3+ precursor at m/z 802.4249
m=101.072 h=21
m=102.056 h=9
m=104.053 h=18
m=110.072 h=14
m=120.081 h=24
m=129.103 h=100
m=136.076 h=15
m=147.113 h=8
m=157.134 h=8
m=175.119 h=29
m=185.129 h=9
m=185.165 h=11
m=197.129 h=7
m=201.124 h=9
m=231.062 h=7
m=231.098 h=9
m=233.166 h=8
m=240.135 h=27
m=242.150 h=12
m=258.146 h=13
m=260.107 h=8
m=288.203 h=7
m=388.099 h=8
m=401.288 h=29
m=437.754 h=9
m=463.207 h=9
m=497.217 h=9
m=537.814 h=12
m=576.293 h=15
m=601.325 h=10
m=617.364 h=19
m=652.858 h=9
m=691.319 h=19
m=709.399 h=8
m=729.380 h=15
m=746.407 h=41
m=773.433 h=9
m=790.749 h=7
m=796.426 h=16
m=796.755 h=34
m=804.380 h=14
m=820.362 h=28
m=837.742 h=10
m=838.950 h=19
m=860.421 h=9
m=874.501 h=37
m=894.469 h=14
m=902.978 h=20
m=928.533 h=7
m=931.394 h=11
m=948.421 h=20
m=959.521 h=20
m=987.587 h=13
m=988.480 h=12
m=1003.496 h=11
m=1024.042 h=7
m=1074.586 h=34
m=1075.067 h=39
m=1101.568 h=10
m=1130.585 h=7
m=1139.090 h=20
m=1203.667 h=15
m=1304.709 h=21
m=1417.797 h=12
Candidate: KETELQMQLTESLKETDLLR (very high, 99%)
Modified residues: none
Formula: C102H177N27O37S
Monoisotopic mass: 2404.2519 Da
Error: +0.4 ppm
Explained intensity: 57%
Assignments: 101.072 imm Q; 102.056 imm E; 104.053 imm M; 175.119 y(1); 201.124 int SL; 231.098 int ET; 240.135 b(2)-H2O; 242.150 int LQ; 258.146 b(2); 260.107 int QM; 288.203 y(2); 401.288 y(3); 437.754 y(7)++; 537.814 y(9)++; 601.325 b(5); 617.364 y(5); 652.858 y(11)++; 709.399 y(12)++; 729.380 b(6); 746.407 y(6); 773.433 y(13)++; 796.426 p-H2O+++; 796.755 p-NH3+++; 838.950 y(14)++; 860.421 b(7); 874.501 y(7); 894.469 y(15)-NH3++; 902.978 y(15)++; 959.521 y(16)++; 987.587 y(8); 988.480 b(8); 1024.042 y(17)++; 1101.568 b(9); 1130.585 y(19)-NH3++; 1139.090 y(19)++; 1203.667 y(10); 1304.709 y(11); 1417.797 y(12)

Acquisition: Sample from Homo sapiens. Sample conditions: material: kidney tissue; method: LC-MS/MS, Q Exactive HF. Digestion enzyme: trypsin. Acquired with HCD fragmentation.